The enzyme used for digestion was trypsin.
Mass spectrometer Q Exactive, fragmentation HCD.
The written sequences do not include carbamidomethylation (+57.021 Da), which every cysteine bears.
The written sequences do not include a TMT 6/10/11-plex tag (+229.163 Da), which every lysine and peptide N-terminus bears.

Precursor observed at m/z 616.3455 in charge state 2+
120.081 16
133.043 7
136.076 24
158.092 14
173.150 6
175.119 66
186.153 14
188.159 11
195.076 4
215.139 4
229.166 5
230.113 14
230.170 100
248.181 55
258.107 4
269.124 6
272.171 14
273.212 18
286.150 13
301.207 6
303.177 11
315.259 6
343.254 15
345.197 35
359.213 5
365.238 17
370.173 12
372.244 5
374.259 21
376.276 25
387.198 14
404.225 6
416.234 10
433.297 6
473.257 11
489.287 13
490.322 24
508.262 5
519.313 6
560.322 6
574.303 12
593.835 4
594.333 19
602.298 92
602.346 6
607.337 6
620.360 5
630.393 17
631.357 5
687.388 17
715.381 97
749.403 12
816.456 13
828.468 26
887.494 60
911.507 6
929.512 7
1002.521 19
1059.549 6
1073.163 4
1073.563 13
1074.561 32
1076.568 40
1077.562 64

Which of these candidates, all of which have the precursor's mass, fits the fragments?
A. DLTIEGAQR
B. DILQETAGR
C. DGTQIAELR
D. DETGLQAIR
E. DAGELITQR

DAGELITQR, option E. b and y ion matches: 5 for A, 7 for B, 3 for C, 3 for D and 13 for E.

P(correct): 99%
Assignments: 230.170 [tag ion], 715.381 [b5], 602.298 [b4], 175.119 [y1], 887.494 [y8], 345.197 [b1], 828.468 [b6], 630.393 [y5], 687.388 [a5], 230.113 [int TQ], 387.198 [y3-NH3], 158.092 [y1-NH3], 286.150 [y2-NH3], 816.456 [y7], 574.303 [a4], 303.177 [y2], 473.257 [b3], 416.234 [b2], 929.512 [b7], 911.507 [b7-H2O], 404.225 [y3], 607.337 [precursor-H2O(2+)], 258.107 [int AGE], 215.139 [int IT]